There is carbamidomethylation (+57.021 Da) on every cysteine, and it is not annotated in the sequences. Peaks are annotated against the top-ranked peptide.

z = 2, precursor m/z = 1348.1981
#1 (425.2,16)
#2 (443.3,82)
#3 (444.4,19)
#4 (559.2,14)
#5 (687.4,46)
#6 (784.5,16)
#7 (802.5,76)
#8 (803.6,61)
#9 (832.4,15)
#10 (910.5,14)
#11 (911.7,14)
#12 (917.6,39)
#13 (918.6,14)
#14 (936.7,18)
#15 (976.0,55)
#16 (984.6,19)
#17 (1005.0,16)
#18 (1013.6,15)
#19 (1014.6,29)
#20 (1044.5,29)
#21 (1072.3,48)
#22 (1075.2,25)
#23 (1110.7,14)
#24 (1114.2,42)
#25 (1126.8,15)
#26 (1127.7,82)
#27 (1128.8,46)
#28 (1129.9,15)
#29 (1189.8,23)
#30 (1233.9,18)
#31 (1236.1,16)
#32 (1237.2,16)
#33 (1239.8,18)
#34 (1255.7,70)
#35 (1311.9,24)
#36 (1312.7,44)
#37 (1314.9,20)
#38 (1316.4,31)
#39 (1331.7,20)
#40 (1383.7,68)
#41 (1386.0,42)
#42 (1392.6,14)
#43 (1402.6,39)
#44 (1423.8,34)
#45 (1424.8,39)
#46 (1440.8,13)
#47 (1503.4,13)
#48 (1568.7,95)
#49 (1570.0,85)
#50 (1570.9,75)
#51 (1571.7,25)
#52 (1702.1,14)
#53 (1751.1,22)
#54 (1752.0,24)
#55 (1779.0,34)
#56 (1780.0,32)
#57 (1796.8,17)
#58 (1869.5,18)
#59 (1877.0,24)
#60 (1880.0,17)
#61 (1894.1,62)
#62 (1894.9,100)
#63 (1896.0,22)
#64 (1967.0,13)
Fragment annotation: 443.3 = y4 | 687.4 = y6 | 802.5 = y7 | 917.6 = y8 | 1127.7 = y10 | 1312.7 = y12 | 1570.0 = y14 | 1967.0 = y17 | 1114.2 = y19++ | 1013.6 = b8 | 1126.8 = b9 | 1383.7 = b11 | 1568.7 = b13 | 1779.0 = b15 | 1894.1 = b16 | 1005.0 = b17++ | 425.2 = y4-H2O | 784.5 = y7-H2O | 1110.7 = y10-NH3 | 1877.0 = b16-NH3 | 1255.7 = y11 or b10 | 1440.8 = y13 or b12 | 444.4 = y4 isotope | 918.6 = y8 isotope | 1128.8 = y10 isotope | 1570.9 = y14 isotope | 1780.0 = b15 isotope
Proposed peptide: LLIEMEQRLEQGQPIDDLMPAQK
Confidence: 0.99
Close rivals: n/a
Calculated monoisotopic mass: 2694.3721 Da
Intensity explained: 54%
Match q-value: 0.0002
Protein: Creatine kinase B-type (Ckb, P07335)
Neutral mass: 2694.382 Da

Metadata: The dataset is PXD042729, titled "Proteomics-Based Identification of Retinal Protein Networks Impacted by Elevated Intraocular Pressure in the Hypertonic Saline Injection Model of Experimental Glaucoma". The specimen is from Rattus norvegicus. Cleaved with trypsin. Run on LTQ Orbitrap Velos. Expect fragment mass errors of up to 0.5 m/z.